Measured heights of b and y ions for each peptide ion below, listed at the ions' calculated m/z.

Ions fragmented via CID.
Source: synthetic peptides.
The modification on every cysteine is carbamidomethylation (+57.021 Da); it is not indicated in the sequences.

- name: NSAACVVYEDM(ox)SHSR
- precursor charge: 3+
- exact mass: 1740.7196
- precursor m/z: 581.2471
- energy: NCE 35
M/Z                  RelativeIntensity    annotation
==============================================================
202.082              10                   b2
262.151              2                    y2
273.119              7                    b3
317.142              2                    y5²⁺
344.156              3                    b4
439.177              2                    y7²⁺
486.242              2                    y4
504.187              1                    b5
520.709              11                   y8²⁺
570.243              22                   y9²⁺
619.777              15                   y10²⁺
699.792              38                   y11²⁺
702.324              2                    b7
735.311              91                   y12²⁺
740.795              2                    b13²⁺
748.304              1                    y6
770.830              100                  y13²⁺
814.346              10                   y14²⁺
1040.410             1                    y8
END

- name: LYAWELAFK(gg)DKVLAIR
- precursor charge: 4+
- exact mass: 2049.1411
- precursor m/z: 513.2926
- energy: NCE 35
M/Z                  RelativeIntensity    annotation
==============================================================
236.666              2                    y4²⁺
277.155              12                   b2
286.200              2                    y5²⁺
288.203              2                    y2
348.192              2                    b3
350.247              2                    y6²⁺
352.889              1                    y8³⁺
359.240              8                    y3
401.912              10                   y9³⁺
407.761              3                    y7²⁺
425.591              13                   y10³⁺
463.286              11                   y11³⁺
472.324              19                   y4
493.926              6                    b11³⁺
506.300              2                    y12³⁺
526.949              2                    b12³⁺
528.830              10                   y8²⁺
534.271              2                    b4
564.643              3                    b13³⁺
568.326              14                   y13³⁺
571.393              11                   y5
588.322              1                    b14³⁺
592.005              100                  y14³⁺
602.364              36                   y9²⁺
618.824              2                    b9²⁺
626.017              1                    b15³⁺
637.883              52                   y10²⁺
646.360              19                   y15³⁺
663.314              13                   b5
676.338              13                   b10²⁺
694.425              18                   y11²⁺
699.488              1                    y6
740.385              4                    b11²⁺
758.946              10                   y12²⁺
776.398              10                   b6
789.919              3                    b12²⁺
847.435              3                    b7
851.986              2                    y13²⁺
END

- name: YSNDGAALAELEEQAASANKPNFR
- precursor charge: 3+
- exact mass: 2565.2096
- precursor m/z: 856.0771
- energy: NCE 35
M/Z                  RelativeIntensity    annotation
==============================================================
480.173              8                    b4
533.283              7                    y4
602.315              1                    y11²⁺
608.231              4                    b6
661.378              4                    y5
666.836              3                    y12²⁺
679.268              3                    b7
731.358              5                    y13²⁺
775.421              7                    y6
787.900              13                   y14²⁺
792.352              4                    b8
846.458              3                    y7
887.940              83                   y16²⁺
933.490              2                    y8
944.482              70                   y17²⁺
980.000              100                  y18²⁺
992.432              1                    b10
1004.527             2                    y9
1015.519             22                   y19²⁺
1044.029             61                   y20²⁺
1075.564             1                    y10
1101.543             28                   y21²⁺
1158.564             41                   y22²⁺
1202.080             15                   y23²⁺
1203.623             6                    y11
END

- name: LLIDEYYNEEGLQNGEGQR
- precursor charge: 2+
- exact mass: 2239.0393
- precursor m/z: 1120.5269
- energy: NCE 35
M/Z                  RelativeIntensity    annotation
==============================================================
360.199              14                   y3
455.286              4                    b4
489.242              4                    y4
546.263              28                   y5
584.329              4                    b5
660.306              61                   y6
747.392              12                   b6
788.365              73                   y7
828.866              2                    y14²⁺
893.387              7                    y15²⁺
901.449              21                   y8
910.456              20                   b7
950.901              9                    y16²⁺
958.470              100                  y9
1007.443             24                   y17²⁺
1024.499             15                   b8
1087.513             58                   y10
1153.541             22                   b9
1216.555             33                   y11
1282.584             37                   b10
1330.598             62                   y12
1339.605             14                   b11
1452.689             29                   b12
1493.661             46                   y13
1580.748             27                   b13
1656.725             20                   y14
1694.791             14                   b14
1751.812             4                    b15
1785.767             7                    y15
1880.855             16                   b16
1900.794             6                    y16
1937.876             2                    b17
END

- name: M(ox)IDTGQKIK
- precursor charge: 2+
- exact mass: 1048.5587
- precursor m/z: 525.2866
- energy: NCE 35
M/Z                  RelativeIntensity    annotation
==============================================================
258.679              1                    y4²⁺
260.197              10                   y2
261.127              19                   b2
337.713              3                    y6²⁺
376.154              28                   b3
388.292              8                    y3
395.227              9                    y7²⁺
451.769              6                    y8²⁺
452.234              8                    b8²⁺
477.201              14                   b4
516.350              100                  y4
534.223              3                    b5
573.372              15                   y5
662.281              9                    b6
674.420              46                   y6
789.446              67                   y7
790.376              36                   b7
902.531              4                    y8
903.460              32                   b8
END

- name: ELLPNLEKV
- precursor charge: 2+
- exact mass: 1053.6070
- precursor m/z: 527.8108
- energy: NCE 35
M/Z                  RelativeIntensity    annotation
==============================================================
243.134              11                   b2
246.181              10                   y2
301.679              10                   y5²⁺
350.205              49                   y6²⁺
356.218              9                    b3
375.224              12                   y3
406.747              16                   y7²⁺
469.271              3                    b8²⁺
488.308              4                    y4
602.351              3                    y5
699.404              100                  y6
809.440              5                    b7
812.488              13                   y7
END

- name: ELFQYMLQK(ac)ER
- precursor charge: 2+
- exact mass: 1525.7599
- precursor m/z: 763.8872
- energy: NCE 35
M/Z                  RelativeIntensity    annotation
==============================================================
243.134              4                    b2
304.162              18                   y2
390.202              6                    b3
423.729              1                    y6²⁺
474.267              77                   y3
505.260              2                    y7²⁺
518.261              9                    b4
569.290              14                   y8²⁺
602.326              98                   y4
642.824              67                   y9²⁺
676.831              2                    b10²⁺
681.324              29                   b5
699.366              4                    y10²⁺
715.410              97                   y5
812.365              31                   b6
846.450              96                   y6
925.449              39                   b7
1009.514             100                  y7
1053.507             31                   b8
1137.572             27                   y8
1223.613             21                   b9
1284.641             9                    y9
1352.656             21                   b10
END